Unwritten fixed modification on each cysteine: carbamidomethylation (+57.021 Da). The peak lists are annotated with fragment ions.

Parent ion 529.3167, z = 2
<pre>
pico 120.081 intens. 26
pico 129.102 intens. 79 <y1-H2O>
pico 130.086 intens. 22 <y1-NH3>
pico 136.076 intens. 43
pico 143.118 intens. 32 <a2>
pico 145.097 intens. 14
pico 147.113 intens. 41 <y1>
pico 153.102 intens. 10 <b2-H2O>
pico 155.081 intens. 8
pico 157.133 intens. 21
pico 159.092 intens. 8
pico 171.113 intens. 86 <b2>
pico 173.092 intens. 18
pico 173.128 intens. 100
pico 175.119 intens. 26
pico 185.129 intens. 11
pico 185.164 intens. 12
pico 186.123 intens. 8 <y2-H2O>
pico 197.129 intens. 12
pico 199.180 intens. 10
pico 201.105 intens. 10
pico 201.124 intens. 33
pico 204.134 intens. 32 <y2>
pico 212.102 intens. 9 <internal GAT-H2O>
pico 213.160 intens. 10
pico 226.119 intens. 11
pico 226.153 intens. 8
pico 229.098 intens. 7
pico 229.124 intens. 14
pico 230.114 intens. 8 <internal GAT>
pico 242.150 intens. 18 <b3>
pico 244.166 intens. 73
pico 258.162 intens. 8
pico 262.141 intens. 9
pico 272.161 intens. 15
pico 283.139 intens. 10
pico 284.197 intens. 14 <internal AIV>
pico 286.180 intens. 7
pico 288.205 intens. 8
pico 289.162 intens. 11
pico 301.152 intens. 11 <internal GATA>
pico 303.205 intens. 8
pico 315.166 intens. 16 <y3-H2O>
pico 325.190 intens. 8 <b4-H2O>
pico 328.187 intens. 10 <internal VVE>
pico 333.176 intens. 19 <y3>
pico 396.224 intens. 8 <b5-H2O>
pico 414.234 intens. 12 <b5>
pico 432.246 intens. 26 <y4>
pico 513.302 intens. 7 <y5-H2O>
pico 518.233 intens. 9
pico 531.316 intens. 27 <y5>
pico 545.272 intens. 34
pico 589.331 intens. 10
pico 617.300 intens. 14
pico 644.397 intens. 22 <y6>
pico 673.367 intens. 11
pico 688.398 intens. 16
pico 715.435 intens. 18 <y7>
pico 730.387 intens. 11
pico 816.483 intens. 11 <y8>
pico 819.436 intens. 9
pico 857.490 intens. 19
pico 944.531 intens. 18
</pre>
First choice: LGATAIVVEGK, 99%
Explained intensity: 44%; Backbone bonds with an ion: 9 of 10; Order not shown by the fragments: L1-G2

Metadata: The protease used was trypsin. The measurements used Q Exactive HF as the mass spectrometer and HCD for fragmentation.